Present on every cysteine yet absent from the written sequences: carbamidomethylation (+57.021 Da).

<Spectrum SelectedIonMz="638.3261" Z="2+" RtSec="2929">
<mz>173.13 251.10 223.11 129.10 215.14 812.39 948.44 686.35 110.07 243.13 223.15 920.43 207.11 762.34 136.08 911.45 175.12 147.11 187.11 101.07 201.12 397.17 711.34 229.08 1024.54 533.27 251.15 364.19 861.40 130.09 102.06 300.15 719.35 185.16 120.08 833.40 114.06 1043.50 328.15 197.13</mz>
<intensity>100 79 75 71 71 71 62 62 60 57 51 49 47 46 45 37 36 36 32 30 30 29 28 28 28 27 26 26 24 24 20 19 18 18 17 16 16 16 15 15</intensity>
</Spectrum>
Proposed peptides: no peptide assigned

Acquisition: The sample comes from Sparus aurata. Conditions of this sample: material: skin mucus; treatment: hypoxia. Digestion protease: trypsin. The instrument was Q Exactive.